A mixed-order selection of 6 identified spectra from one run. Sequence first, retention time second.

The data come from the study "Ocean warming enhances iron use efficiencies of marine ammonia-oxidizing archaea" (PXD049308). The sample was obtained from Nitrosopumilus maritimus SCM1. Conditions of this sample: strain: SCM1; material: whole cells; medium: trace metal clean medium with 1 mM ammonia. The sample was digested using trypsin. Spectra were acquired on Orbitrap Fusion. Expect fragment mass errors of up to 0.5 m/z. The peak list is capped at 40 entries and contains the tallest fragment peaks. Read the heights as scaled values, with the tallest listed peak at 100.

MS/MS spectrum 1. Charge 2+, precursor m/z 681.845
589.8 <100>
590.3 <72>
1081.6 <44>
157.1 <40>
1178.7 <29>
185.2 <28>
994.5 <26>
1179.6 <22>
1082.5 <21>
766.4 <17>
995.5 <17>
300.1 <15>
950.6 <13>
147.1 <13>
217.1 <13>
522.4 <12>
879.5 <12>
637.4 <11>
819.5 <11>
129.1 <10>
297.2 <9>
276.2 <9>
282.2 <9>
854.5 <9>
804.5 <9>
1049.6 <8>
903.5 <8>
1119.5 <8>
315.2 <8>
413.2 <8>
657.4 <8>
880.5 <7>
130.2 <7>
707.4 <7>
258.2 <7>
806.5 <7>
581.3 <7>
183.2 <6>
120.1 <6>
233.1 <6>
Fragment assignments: 147.1 y1 | 276.2 y2 | 522.4 y4 | 637.4 y5 | 766.4 y6 | 879.5 y7 | 994.5 y8 | 1081.6 y9 | 1178.7 y10 | 589.8 y10(2+) | 185.2 b2 | 282.2 b3 | 129.1 y1-H2O | 258.2 y2-H2O | 157.1 a2 | 120.1 Imm-F | 880.5 y7 13C | 995.5 y8 13C | 1082.5 y9 13C | 1179.6 y10 13C
Top hit: AIPSDIEDFVEK (prob. 0.99)
Eluted at 34.4 min

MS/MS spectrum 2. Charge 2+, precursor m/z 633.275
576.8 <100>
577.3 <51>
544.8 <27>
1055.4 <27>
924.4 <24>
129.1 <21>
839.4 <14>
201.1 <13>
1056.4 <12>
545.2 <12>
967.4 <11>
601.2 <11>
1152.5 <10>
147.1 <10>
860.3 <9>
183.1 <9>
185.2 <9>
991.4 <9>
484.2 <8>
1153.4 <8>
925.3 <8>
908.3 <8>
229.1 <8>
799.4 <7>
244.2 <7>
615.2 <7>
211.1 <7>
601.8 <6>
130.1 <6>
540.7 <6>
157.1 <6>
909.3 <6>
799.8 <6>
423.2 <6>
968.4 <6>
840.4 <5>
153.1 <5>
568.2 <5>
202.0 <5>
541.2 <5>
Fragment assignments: 147.1 y1 | 423.2 y3 | 924.4 y8 | 1055.4 y9 | 1152.5 y10 | 576.8 y10(2+) | 211.1 b2 | 129.1 y1-H2O | 183.1 a2 | 601.2 a6 | 925.3 y8 13C | 1056.4 y9 13C | 1153.4 y10 13C
Top hit: IPMGDDVDM(ox)EK (prob. 0.95)
Eluted at 10.9 min

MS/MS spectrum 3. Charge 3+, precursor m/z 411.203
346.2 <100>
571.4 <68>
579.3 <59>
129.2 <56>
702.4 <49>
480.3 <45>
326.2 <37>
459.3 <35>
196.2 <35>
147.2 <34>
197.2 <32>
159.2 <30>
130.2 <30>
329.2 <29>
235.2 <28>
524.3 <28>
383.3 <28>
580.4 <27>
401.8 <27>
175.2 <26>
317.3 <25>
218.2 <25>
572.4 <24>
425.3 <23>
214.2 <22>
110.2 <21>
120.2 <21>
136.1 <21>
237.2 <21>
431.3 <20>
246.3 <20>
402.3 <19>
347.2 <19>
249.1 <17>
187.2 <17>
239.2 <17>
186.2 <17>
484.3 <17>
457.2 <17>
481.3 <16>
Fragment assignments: 147.2 y1 | 246.3 y2 | 383.3 y3 | 484.3 y4 | 571.4 y5 | 702.4 y6 | 235.2 y6(3+) | 218.2 b2 | 346.2 b3 | 459.3 b4 | 425.3 b8(2+) | 129.2 y1-H2O | 329.2 b3-NH3 | 431.3 a4 | 110.2 Imm-H | 572.4 y5 13C
Top hit: C(cam)GQLAMSTHVK (prob. 0.99)
Eluted at 7.7 min

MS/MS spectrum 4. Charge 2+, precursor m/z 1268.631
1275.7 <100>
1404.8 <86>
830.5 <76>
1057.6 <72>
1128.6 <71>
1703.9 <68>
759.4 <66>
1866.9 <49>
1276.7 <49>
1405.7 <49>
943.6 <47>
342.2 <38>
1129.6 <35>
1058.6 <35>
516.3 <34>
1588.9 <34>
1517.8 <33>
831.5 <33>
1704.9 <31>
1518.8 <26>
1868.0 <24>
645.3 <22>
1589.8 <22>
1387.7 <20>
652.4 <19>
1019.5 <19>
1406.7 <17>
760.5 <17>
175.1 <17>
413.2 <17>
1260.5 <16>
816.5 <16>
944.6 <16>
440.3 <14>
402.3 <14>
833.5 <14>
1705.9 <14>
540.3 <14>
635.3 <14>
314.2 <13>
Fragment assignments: 175.1 y1 | 402.3 y3 | 516.3 y4 | 645.3 y5 | 759.4 y6 | 830.5 y7 | 943.6 y8 | 1057.6 y9 | 1128.6 y10 | 1275.7 y11 | 1404.8 y12 | 1517.8 y13 | 1588.9 y14 | 1703.9 y15 | 1866.9 y16 | 342.2 b3 | 413.2 b4 | 833.5 b8 | 1019.5 b10 | 1387.7 y12-NH3 | 540.3 b6-NH3 | 652.4 b7-H2O | 816.5 b8-NH3 | 314.2 a3 | 1260.5 prec-NH3(2+) | 760.5 y6 13C | 831.5 y7 13C | 944.6 y8 13C | 1058.6 y9 13C | 1129.6 y10 13C | 1276.7 y11 13C | 1405.7 y12 13C | 1518.8 y13 13C | 1589.8 y14 13C | 1704.9 y15 13C | 1868.0 y16 13C
Top hit: VNQAGSLYDALEFANLANENNIR (prob. 0.99)
Eluted at 47.0 min

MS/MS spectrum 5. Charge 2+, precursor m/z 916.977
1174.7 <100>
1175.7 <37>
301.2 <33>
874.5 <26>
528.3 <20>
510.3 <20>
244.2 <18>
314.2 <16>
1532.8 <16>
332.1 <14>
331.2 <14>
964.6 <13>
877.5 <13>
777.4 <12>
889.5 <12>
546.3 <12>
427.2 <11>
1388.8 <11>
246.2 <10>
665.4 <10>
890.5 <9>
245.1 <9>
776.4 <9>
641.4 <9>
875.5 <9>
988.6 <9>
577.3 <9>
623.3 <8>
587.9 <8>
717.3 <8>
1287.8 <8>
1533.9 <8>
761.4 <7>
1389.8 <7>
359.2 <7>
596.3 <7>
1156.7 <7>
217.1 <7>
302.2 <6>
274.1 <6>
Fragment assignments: 301.2 y3 | 665.4 y6 | 877.5 y8 | 964.6 y9 | 1174.7 y11 | 587.9 y11(2+) | 1287.8 y12 | 1388.8 y13 | 332.1 b3 | 546.3 b5 | 1532.8 b14 | 1156.7 y11-H2O | 314.2 b3-H2O | 427.2 b4-H2O | 641.4 b6-H2O | 217.1 a2 | 528.3 b5-H2O or y5 | 1175.7 y11 13C | 1389.8 y13 13C | 1533.9 b14 13C
Top hit: DESITLPLSPDHNIPGK (prob. 0.99)
Eluted at 28.1 min

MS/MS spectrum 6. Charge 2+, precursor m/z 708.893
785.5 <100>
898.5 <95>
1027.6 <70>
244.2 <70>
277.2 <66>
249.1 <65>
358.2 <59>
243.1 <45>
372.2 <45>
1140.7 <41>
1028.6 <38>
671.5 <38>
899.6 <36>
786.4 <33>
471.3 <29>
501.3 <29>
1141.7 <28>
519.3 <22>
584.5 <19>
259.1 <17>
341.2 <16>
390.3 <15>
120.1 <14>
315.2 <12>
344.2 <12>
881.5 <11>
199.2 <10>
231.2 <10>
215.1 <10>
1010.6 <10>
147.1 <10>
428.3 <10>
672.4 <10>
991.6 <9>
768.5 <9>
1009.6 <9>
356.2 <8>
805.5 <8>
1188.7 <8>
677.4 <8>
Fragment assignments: 147.1 y1 | 244.2 y2 | 358.2 y3 | 471.3 y4 | 584.5 y5 | 671.5 y6 | 785.5 y7 | 898.5 y8 | 1027.6 y9 | 1140.7 y10 | 277.2 b2 | 390.3 b3 | 519.3 b4 | 341.2 y3-NH3 | 768.5 y7-NH3 | 881.5 y8-NH3 | 1009.6 y9-H2O | 1010.6 y9-NH3 | 259.1 b2-H2O | 372.2 b3-H2O | 501.3 b4-H2O | 249.1 a2 | 120.1 Imm-F | 672.4 y6 13C | 786.4 y7 13C | 899.6 y8 13C | 1028.6 y9 13C | 1141.7 y10 13C
Top hit: EFLEINSIINPK (prob. 0.99)
Eluted at 40.5 min